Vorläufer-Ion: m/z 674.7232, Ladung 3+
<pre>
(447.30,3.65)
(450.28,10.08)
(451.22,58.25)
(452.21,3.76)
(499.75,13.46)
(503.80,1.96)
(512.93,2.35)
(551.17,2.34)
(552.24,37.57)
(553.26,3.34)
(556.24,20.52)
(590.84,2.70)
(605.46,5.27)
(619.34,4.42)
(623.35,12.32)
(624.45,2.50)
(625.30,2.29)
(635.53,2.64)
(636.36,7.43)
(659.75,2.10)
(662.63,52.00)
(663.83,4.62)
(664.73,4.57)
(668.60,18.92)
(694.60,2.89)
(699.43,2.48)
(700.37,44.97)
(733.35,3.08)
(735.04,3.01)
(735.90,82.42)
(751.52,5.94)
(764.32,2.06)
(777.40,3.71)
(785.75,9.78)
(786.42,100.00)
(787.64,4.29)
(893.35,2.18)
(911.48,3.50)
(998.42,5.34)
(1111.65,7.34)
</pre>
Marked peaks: b6 2+ = 450.28 | y1 = 451.22 | y1 isotope = 452.21 | b7 2+ = 499.75 | y7 2+ = 512.93 | y2 = 552.24 | y2 isotope = 553.26 | b8 2+ = 556.24 | y3 = 623.35 | y3 isotope = 624.45 | b9 2+ = 636.36 | precursor-H2O 3+ = 668.60 | b11 2+ = 700.37 | y5-H2O = 733.35 | b12 2+ = 735.90 | y5 = 751.52 | b13 2+ = 786.42 | y6-H2O = 893.35 | y6 = 911.48 | b7 = 998.42 | b8 = 1111.65
Candidates, best first:
1. [iTRAQ8plex]-PDPTLAVIC[Carbamidomethyl]GAATK[iTRAQ8plex] 0.99
Molecular formula: C75[13C]14H152N22[15N]2O26S | Calculated monoisotopic mass: 2021.1441 Da | Mass error: +1.8 ppm | Intensity explained: 79% | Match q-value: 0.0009 | Source protein: Acetyl-CoA carboxylase (ACC1, Q00955) | Organism: Saccharomyces cerevisiae | Neutral mass: 2021.148 Da | Order not shown by the fragments: P1-A6, G10-A11

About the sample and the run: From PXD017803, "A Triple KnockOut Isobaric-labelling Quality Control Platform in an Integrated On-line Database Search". Organism(s): Saccharomyces cerevisiae. Protease: trypsin. Fragmented using CID. Low-resolution MS/MS; allow 0.5 m/z on fragment masses.